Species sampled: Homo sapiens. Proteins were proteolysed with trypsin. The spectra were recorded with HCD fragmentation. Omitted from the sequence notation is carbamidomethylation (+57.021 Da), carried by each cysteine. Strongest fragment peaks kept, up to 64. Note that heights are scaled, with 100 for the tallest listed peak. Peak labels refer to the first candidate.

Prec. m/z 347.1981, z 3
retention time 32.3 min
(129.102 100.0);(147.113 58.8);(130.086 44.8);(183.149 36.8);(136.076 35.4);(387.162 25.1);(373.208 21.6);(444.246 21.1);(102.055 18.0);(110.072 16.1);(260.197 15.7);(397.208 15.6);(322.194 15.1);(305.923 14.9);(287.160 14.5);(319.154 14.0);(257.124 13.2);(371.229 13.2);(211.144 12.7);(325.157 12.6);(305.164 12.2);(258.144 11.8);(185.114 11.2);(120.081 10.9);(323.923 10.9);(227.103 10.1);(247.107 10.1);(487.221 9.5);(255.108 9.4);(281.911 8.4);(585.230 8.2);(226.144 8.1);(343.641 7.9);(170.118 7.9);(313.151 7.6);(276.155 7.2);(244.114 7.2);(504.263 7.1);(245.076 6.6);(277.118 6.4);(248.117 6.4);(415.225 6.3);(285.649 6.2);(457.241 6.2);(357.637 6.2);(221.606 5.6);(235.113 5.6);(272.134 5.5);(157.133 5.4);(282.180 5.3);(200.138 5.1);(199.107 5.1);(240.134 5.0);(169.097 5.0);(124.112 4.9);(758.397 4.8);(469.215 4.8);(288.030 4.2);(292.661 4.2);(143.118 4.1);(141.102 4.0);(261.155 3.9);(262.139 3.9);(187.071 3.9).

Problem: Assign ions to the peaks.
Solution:
102.055	Imm-E
129.102	y1-18
130.086	y1-17
147.113	y1
183.149	a2
211.144	b2
258.144	y2-18
276.155	y2
282.180	b3
322.194	y6^2
373.208	y3
397.208	b4
415.225	y8^2
444.246	y4
758.397	y7

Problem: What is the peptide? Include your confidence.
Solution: PIADAKAPEK, probability 0.99

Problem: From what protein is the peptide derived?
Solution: Microtubule-associated protein 4 (MAP4, P27816), residues 775 to 784.

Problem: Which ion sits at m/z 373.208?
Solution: m/z 373.208 represents y3, namely the last 3 residues (PEK), charge 1+.

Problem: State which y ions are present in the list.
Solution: y1, y2, y3, y4, y6, y7 and y8.

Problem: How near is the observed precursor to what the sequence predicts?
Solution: A theoretical m/z of 347.1976 puts the error at +1.5 ppm.